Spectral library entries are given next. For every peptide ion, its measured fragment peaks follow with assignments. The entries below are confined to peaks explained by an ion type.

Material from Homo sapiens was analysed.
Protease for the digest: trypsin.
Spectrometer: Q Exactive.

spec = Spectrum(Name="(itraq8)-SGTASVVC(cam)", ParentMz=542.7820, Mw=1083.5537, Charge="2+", mz=np.array([179.048, 690.367, 708.379, 133.043, 278.117, 621.343, 789.433, 807.443, 550.307, 779.451, 392.241, 593.352, 532.295, 449.258]), intensity=np.array([100, 60, 40, 36, 22, 19, 16, 14, 13, 6, 6, 5, 5, 4]), annotation=["y1", "b5-H2O", "b5", "immonium C(cam)", "y2", "b4", "b6-H2O", "b6", "b3", "a6", "b1", "a4", "b3-H2O", "b2"])
Probability: 99%

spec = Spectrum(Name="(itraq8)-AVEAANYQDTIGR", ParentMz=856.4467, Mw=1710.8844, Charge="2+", mz=np.array([376.246, 446.272, 475.315, 175.119, 604.359, 1108.539, 1336.650, 1237.581, 675.396, 1037.501, 348.251, 136.076, 860.476, 158.093, 746.433, 561.300, 232.140, 215.115, 966.466, 852.423, 345.225, 689.357, 112.088, 1023.538, 1219.573, 576.364, 544.275, 1220.558, 949.443, 186.088, 847.937, 292.129, 244.094]), intensity=np.array([100, 53, 27, 25, 24, 22, 22, 16, 15, 12, 12, 11, 10, 9, 8, 8, 8, 8, 7, 6, 6, 5, 5, 4, 4, 4, 4, 3, 3, 3, 3, 3, 2]), annotation=["b1", "y4", "b2", "y1", "b3", "y10", "y12", "y11", "b4", "y9", "a1", "immonium Y", "b6", "y1-NH3", "b5", "y5", "y2", "y2-NH3", "y8", "y7", "y3", "y6", "immonium R-NH3", "b7", "y11-H2O", "a3", "y5-NH3", "y11-NH3", "y8-NH3", "int. AN", "parent-NH3++", "int. YQ", "int. QD"])
Probability: 99%